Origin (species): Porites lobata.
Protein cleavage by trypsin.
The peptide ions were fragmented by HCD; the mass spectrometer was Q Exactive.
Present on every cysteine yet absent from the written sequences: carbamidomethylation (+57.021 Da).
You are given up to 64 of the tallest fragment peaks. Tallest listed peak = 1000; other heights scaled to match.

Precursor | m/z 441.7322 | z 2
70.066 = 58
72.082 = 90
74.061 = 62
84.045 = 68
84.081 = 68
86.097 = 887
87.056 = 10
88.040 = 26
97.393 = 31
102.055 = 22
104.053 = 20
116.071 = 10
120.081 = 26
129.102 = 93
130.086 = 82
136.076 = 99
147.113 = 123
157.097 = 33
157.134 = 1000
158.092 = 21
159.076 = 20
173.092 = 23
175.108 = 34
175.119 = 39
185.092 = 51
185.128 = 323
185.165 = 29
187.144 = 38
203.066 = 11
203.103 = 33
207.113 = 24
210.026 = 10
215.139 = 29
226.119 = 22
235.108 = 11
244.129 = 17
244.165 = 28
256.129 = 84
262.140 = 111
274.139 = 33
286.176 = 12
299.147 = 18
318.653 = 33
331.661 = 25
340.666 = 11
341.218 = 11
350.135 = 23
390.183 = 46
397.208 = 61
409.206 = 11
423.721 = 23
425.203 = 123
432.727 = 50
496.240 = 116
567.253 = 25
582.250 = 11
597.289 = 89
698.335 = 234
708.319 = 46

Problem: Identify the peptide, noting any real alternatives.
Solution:
- ALTTAYDK, probability 99%

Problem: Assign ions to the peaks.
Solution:
157.134	a(2)
86.097	L/I immonium
185.128	b(2)
698.335	y(6)
147.113	y(1)
425.203	y(3)
496.240	y(4)
262.140	y(2)
136.076	Y immonium
129.102	y(1)-H2O
597.289	y(5)
256.129	int TTA-H2O
130.086	y(1)-NH3
84.081	K-NH3 immonium
74.061	T immonium
397.208	y(7)-H2O 2+
185.092	int TT-H2O
432.727	parent-H2O 2+
187.144	int LT-CO
175.108	int TT-CO
203.103	int TT
274.139	int TTA
215.139	int LT
88.040	D immonium
207.113	int AY-CO
173.092	int TA
350.135	int AYD
299.147	y(5) 2+
244.129	y(2)-H2O
286.176	b(3)
340.666	y(6)-H2O 2+
235.108	int AY

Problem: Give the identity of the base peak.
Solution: That peak, m/z 157.134, is a(2): the first 2 residues (AL), charge 1+, minus CO.

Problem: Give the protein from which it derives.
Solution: VWFA domain-containing protein (PLOB_00000062, A0ABN8MNT5), residues 118 to 125.